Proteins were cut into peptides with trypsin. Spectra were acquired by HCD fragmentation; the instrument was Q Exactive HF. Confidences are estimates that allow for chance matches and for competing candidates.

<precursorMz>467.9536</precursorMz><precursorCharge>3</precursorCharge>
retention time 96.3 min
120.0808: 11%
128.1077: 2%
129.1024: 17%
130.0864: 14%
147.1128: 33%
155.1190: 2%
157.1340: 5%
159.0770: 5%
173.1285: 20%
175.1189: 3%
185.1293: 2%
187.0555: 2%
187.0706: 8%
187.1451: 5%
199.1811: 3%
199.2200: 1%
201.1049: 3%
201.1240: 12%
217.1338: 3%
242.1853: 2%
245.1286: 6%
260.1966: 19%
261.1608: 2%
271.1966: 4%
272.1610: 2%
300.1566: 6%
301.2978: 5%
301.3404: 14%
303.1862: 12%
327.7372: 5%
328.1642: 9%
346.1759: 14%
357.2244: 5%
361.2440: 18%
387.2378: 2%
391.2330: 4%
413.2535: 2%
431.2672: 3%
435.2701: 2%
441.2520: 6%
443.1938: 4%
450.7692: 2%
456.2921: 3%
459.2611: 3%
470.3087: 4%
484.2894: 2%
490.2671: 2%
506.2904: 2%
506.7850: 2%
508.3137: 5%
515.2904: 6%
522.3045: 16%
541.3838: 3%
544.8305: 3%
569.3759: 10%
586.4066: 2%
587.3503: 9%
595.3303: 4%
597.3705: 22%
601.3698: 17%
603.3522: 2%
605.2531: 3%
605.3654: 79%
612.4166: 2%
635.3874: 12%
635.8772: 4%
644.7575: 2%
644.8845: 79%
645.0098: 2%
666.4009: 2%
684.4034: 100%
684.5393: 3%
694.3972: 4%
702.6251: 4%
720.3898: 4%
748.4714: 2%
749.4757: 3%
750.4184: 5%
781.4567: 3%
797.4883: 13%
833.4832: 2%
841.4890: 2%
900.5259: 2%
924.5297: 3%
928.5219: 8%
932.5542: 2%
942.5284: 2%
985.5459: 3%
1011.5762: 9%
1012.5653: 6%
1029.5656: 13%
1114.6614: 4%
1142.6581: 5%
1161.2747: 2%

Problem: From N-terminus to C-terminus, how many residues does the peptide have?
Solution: 12 residues in total.

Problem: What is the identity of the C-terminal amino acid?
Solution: The residue is lysine (K).

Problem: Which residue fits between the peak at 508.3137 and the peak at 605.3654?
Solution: Spacing 97.0517 -> proline (P), residue mass 97.0528.

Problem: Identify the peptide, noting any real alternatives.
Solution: ISIRVLDPFTIK (0.99)

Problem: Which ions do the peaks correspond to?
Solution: 120.0808: Imm-F; 129.1024: y1-H2O; 130.0864: y1-NH3; 147.1128: y1; 173.1285: a2; 201.1240: b2; 217.1338: internal PF-CO; 242.1853: y2-H2O; 245.1286: internal PF; 260.1966: y2; 303.1862: y5²⁺; 328.1642: internal PFT-H2O; 346.1759: internal PFT; 357.2244: internal SIR; 361.2440: y3; 456.2921: internal SIRV; 459.2611: internal PFTI; 470.3087: b4; 484.2894: internal RVLD; 508.3137: y4; 541.3838: a5; 544.8305: y9²⁺; 569.3759: b5; 587.3503: y5-H2O; 601.3698: y10²⁺; 605.3654: y5; 635.8772: y11-H2O²⁺; 644.8845: y11²⁺; 720.3898: y6; 797.4883: b7; 833.4832: y7; 932.5542: y8; 1114.6614: a10; 1142.6581: b10

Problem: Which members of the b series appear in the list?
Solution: b2, b4, b5, b7 and b10.